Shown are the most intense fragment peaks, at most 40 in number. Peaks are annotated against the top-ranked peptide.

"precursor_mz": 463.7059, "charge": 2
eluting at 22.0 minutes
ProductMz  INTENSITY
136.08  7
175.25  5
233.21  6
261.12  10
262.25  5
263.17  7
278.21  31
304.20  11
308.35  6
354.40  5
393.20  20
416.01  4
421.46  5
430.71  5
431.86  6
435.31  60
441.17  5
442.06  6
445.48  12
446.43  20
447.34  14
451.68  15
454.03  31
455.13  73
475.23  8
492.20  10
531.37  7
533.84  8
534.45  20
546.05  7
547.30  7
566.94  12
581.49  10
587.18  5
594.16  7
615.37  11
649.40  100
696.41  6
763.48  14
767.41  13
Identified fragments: 175.25 is y1+; 304.20 is y2+; 435.31 is y3+; 534.45 is y4+; 649.40 is y5+; 763.48 is y6+; 278.21 is b2+; 393.20 is b3+; 492.20 is b4+; 261.12 is b2-NH3+; 475.23 is b4-NH3+; 455.13 is precursor-H2O++
Rank 1: YNDVMER
Confidence: high, 99%
Runners-up: none
Modifications: none | Formula: C38H59N11O14S | Backbone bonds with an ion: 6 of 6 | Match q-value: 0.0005 | Precursor neutral mass: 925.397 Da

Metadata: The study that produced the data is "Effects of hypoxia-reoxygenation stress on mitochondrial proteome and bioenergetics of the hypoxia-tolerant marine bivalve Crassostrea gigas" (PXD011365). Organism: Magallana gigas. Sample conditions: material: gill mitochondria. The sample was digested using trypsin. Note that fragmentation was by CID. Fragments were measured at unit resolution, so match them within 0.5 m/z.